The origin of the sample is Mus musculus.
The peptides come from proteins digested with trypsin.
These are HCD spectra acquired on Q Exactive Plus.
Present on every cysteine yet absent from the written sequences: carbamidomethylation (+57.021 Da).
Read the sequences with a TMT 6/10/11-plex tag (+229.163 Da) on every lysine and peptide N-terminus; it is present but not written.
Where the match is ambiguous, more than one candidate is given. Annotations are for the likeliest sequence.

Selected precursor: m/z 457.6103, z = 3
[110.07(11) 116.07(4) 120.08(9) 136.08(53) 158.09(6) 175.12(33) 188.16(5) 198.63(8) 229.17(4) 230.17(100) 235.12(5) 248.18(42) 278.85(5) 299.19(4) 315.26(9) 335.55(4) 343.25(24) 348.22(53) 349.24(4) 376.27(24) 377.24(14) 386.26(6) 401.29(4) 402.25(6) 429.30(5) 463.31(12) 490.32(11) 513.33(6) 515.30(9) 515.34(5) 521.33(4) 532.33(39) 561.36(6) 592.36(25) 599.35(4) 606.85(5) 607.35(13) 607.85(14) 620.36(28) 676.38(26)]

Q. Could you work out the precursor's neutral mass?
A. The neutral mass is 1369.809 Da, from (m/z − 1.00728) × 3.

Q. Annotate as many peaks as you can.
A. 175.12 = y1 | 348.22 = y3++ | 377.24 = b1 | 490.32 = b2 | 561.36 = b3 | 676.38 = b4 | 158.09 = y1-NH3 | 515.34 = y2-NH3 | 349.24 = a1 | 120.08 = imm F | 136.08 = imm Y | 230.17 = tag ion

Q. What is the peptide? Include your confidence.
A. FLADYKR
Conf.: 99%
Other possibilities: -

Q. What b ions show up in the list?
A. b1, b2, b3 and b4.